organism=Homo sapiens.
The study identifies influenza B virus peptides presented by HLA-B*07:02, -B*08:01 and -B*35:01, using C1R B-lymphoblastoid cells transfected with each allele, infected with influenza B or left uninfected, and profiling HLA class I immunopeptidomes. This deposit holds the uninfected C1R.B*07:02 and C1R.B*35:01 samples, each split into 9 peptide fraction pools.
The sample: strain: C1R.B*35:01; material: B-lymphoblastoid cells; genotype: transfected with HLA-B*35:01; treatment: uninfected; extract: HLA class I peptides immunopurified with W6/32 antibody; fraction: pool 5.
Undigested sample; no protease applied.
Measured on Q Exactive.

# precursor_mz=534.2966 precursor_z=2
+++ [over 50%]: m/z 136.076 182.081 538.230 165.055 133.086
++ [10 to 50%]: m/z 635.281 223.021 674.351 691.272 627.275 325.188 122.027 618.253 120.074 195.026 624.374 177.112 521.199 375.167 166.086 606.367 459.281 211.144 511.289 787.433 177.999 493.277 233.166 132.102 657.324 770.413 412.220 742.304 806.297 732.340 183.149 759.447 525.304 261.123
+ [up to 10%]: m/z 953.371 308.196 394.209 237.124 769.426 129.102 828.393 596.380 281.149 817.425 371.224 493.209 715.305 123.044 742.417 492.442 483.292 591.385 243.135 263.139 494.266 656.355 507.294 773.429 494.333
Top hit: LPLNSVYVY 0.99
PTMs: none
Error: +8.2 ppm
Matched intensity: 34%
Bonds covered: 5 of 8
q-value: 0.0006
From protein: Cyclin-I (CCNI, Q14094)
Location: 254-262
Taxon: Homo sapiens
Neutral mass: 1066.579 Da
Residues whose order the peaks leave open: L1-P2, L3-S5
Peak annotations: 136.08 = Imm-Y, 182.08 = y1, 183.15 = a2, 211.14 = b2, 263.14 = y2-H2O, 281.15 = y2, 325.19 = internal-PLN, 412.22 = internal-PLNS, 507.29 = b5-H2O, 511.29 = internal-PLNSV, 525.30 = b5, 596.38 = a6, 606.37 = b6-H2O, 624.37 = b6, 674.35 = internal-PLNSVY, 769.43 = b7-H2O, 770.41 = b7-NH3, 787.43 = b7